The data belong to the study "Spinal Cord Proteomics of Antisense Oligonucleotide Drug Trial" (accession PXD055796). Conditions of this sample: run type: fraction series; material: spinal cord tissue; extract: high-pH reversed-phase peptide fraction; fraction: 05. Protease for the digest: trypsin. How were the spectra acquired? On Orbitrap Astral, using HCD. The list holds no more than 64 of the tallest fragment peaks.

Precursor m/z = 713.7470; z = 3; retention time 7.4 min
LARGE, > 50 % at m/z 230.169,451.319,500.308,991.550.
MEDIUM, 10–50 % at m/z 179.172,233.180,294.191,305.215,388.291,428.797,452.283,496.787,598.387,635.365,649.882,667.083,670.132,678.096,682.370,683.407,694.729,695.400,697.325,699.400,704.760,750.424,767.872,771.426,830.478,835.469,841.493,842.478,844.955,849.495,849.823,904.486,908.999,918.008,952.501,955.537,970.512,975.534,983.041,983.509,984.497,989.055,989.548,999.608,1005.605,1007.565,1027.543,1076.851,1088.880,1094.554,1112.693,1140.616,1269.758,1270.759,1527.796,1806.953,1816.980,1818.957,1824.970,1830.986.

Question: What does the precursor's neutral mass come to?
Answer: It is 2138.219 Da, since (m/z − 1.00728) × 3 gives that value.

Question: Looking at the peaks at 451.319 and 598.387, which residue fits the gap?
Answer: Spacing 147.068 -> phenylalanine (F), residue mass 147.068.

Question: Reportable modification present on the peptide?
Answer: Yes. Modification entry: a TMTpro tag on the N-terminus, a TMTpro tag on K2 and a TMTpro tag on K10.

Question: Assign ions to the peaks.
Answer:
y1 +K(+304.21)	451.319
y2 +F	598.387
y5 +EEN	970.512
y6 +G	1027.543
y7 +L	1140.616
b1 +(+304.21)-F	452.283
b3 +K(+304.21)D	999.608
b3 2+	500.308
b4 +L	1112.693
b6 2+ +GE	649.882
b8 2+ +EN	771.426
b9 2+ +F	844.955
y3-NH3	695.400
y5-H2O	952.501
y9-H2O 2+	835.469
tag ion	305.215

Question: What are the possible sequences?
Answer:
- (+304.21)-FK(+304.21)DLGEENFK(+304.21) (very high, 99%)

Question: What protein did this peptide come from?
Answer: Albumin (ALB, P02768), residues 35 to 44.

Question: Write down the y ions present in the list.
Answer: y1, y2, y5, y6 and y7.

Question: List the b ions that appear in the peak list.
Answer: b1, b3, b4, b6, b8 and b9.

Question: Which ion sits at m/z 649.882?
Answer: The ion b6 2+ gives the peak at m/z 649.882; it corresponds to the first 6 residues (FKDLGE), charge 2+.